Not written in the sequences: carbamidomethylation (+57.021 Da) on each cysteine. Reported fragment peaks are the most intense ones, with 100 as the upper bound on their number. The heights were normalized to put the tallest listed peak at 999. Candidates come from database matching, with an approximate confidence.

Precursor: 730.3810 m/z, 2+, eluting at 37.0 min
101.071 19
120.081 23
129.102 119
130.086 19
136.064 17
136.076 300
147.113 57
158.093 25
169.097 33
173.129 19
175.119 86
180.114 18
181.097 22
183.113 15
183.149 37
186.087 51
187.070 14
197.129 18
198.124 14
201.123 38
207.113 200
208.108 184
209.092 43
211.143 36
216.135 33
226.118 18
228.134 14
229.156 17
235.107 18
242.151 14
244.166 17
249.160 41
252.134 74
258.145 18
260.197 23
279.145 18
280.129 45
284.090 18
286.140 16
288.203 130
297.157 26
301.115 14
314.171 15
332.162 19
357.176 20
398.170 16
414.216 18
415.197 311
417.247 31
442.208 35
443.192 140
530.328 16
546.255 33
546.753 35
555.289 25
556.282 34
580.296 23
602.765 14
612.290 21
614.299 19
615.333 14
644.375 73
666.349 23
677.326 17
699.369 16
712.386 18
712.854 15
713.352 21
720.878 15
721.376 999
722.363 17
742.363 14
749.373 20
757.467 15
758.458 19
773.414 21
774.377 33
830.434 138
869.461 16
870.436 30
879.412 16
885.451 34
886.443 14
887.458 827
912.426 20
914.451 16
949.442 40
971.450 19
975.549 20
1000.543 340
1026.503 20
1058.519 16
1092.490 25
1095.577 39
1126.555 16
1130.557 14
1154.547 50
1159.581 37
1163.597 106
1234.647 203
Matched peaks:
101.071 a1
136.076 imm. Y
158.093 y1-NH3
169.097 int PA
175.119 y1
187.070 int GE
198.124 a2
207.113 int AY-CO
208.108 b2-H2O
209.092 b2-NH3
226.118 b2
228.134 int NL
235.107 int AY
279.145 b3-H2O
280.129 b3-NH3
288.203 y2
297.157 b3
301.115 int GEN
332.162 int PAY
357.176 int ENL
417.247 y3
442.208 b4-H2O
443.192 b4-NH3
530.328 y4
555.289 b5-H2O
556.282 b5-NH3
644.375 y5
666.349 y12²⁺
721.376 prec-H2O²⁺
773.414 y6
830.434 y7
869.461 y8-H2O
870.436 y8-NH3
887.458 y8
912.426 b9-H2O
1000.543 y9
1026.503 b10-NH3
1154.547 b11-H2O
1163.597 y10
1234.647 y11
Putative IDs:
  QPAYLGGENLELR [0.99]
Modified residues: none; Elemental formula: C64H102N18O21; Theoretical neutral mass: 1458.7467 Da; Explained intensity: 71%; Observed mass: 1458.747 Da

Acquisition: The sample: run type: standard. Ion dissociation was performed by HCD. These are synthetic peptides, not a digest.